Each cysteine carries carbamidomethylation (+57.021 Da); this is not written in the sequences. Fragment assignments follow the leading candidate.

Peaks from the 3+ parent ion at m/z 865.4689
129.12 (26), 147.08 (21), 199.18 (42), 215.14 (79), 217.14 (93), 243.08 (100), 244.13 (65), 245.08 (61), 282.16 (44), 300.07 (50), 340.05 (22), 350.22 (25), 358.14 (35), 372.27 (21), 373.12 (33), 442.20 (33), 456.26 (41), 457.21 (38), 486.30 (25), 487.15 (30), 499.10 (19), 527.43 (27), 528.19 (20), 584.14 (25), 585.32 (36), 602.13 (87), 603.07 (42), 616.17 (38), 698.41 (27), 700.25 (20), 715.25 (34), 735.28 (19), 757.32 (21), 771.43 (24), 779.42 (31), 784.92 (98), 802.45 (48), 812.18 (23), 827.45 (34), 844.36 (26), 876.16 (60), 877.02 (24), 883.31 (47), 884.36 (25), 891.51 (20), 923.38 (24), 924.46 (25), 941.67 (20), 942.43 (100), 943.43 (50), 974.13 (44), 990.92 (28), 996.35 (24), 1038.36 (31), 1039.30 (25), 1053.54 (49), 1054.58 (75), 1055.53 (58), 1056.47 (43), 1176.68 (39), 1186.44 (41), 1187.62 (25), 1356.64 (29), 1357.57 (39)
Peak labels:
147.08	y1+
244.13	y2+
372.27	y3+
486.30	y4+
585.32	y5+
698.41	y6+
350.22	y6++
827.45	y7+
942.43	y8+
1356.64	y12+
735.28	y13++
771.43	y14++
876.16	y16++
990.92	y18++
1176.68	y21++
784.92	y21+++
243.08	b2+
340.05	b3+
487.15	b4+
844.36	b7+
129.12	y1-H2O+
923.38	b8-H2O+
215.14	a2+
924.46	y8-H2O+ or y17-H2O++
1054.58	y19++ or b9+
943.43	y8+ 13C
Putative peptide: LEPFQNDPLAIGIMLDELVNKPK - 0.99
Mods: none; Elemental formula: C118H192N28O35S; Calculated mass: 2593.3826 Da; Precursor mass error: +0.9 ppm; Bonds covered: 16 of 22; Protein: Uncharacterized protein (SPN3US_0080, G5DEH3); Protein positions: 73-95; Organism: Salmonella phage; Neutral mass: 2593.385 Da; Stretches of unproven order: L1-E2, N6-D7, P8-L9, G12-L15

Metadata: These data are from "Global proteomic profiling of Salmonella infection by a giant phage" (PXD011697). The origin of the sample is Salmonella phage SPN3US. The sample: material: cells; medium: M9CA medium with glucose. Proteolytic enzyme: trypsin. The peptides were measured on Orbitrap Fusion Lumos. The fragment scans are low resolution (about ±0.5 m/z).